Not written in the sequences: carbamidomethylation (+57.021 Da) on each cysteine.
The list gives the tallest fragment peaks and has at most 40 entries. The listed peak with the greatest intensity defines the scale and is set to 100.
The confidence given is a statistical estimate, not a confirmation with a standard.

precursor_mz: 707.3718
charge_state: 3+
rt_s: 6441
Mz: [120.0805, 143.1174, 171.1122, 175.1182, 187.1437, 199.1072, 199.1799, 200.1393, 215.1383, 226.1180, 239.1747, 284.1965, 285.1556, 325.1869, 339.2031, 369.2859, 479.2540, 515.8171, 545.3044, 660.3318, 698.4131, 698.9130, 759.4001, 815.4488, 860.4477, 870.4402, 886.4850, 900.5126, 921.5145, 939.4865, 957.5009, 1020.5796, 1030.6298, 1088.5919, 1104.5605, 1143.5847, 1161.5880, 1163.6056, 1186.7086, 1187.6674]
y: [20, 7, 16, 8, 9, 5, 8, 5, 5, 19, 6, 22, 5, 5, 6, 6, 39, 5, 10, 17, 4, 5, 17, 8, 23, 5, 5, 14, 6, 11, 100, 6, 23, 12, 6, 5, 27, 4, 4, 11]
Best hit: VALIDGTW[Trp->Kynurenin]VGFPTVDQIER
How sure: 80%
Competing matches: something else, 20%
Neutral mass: 2119.094 Da
Peak identities: 175.12 y1, 545.30 y4, 660.33 y5, 759.40 y6, 957.50 y8, 479.25 y8^2, 1104.56 y9, 1161.59 y10, 171.11 b2, 284.20 b3, 860.45 b8, 1163.61 b11, 939.49 y8-18, 1143.58 y10-18, 143.12 a2, 199.11 PT internal, 120.08 Imm-F

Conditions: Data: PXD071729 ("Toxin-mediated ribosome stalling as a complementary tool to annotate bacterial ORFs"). This one is from Mycobacterium tuberculosis H37Rv. Enzyme: trypsin. MS/MS acquired on Orbitrap Eclipse.